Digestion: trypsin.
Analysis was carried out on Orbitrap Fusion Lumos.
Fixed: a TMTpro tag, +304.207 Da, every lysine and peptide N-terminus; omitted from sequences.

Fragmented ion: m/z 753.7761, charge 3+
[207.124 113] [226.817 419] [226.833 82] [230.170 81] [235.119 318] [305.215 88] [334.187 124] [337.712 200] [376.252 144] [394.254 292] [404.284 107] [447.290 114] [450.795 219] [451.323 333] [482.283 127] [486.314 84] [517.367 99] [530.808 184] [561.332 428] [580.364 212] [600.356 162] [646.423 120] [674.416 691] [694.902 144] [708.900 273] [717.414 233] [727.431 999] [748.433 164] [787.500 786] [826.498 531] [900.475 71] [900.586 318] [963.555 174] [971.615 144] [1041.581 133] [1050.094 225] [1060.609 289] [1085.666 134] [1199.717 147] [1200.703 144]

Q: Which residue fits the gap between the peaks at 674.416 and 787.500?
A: The gap is 113.084, which matches leucine or isoleucine (L/I), residue mass 113.084.

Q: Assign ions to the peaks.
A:
451.323,y1
580.364,y2
727.431,y3
826.498,y4
963.555,y5
482.283,y5^2
1060.609,y6
530.808,y6^2
376.252,b1
447.290,b2
561.332,b3
674.416,b4
787.500,b5
900.586,b6
971.615,b7
1085.666,b8
1199.717,b9
717.414,b11^2
708.900,b11-NH3^2
646.423,a4
207.124,PH-CO internal
235.119,PH internal
334.187,PHV internal
305.215,whole tag

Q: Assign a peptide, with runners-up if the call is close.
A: AANILIANNPHVFEK
Conf.: 0.99

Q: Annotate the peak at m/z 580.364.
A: The peak at m/z 580.364 is assigned to y2, which represents the last 2 residues (EK), charge 1+.

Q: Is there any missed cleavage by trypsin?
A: No missed sites.